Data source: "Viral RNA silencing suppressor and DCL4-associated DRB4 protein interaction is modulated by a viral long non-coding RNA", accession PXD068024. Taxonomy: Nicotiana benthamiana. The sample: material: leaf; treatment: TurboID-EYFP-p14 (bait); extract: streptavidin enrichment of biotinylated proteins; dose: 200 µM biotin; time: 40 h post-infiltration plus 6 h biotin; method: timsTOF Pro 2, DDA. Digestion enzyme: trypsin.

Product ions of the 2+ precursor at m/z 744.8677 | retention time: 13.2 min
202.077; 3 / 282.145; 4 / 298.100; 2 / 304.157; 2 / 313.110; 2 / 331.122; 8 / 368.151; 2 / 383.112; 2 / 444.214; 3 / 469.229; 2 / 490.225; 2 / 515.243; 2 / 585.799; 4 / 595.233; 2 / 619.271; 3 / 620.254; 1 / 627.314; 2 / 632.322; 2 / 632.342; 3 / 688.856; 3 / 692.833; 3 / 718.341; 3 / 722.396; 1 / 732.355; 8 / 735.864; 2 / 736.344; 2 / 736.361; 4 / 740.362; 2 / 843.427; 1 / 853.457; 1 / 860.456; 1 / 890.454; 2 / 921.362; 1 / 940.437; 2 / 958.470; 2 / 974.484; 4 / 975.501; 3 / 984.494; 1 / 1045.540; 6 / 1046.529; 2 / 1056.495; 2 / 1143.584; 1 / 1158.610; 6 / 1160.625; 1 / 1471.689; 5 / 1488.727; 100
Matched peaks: 304.16 y2 +ER | 490.23 y4 +DA | 619.27 y5 +E | 732.36 y6 +L | 860.46 y7 +K | 974.48 y8 +N | 1045.54 y9 +A | 1158.61 y10 +L | 331.12 b3 +NSE | 444.21 b4 +L | 515.24 b5 +A | 843.43 y7-NH3 | 313.11 b3-H2O | 740.36 b7-NH3 | 853.46 b8-NH3 | 735.86 precursor-H2O^2 | 736.36 precursor-NH3^2 | 1488.73 precursor
Rank 1: NSELANKLEDAER [high]
Formula: C60H101N19O25 | Monoisotopic mass: 1487.7216 Da | Explained intensity: 71% | Backbone bonds with an ion: 8 of 12 | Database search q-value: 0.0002 | Order taken from the database: N1-E3, D10-A11, E12-R13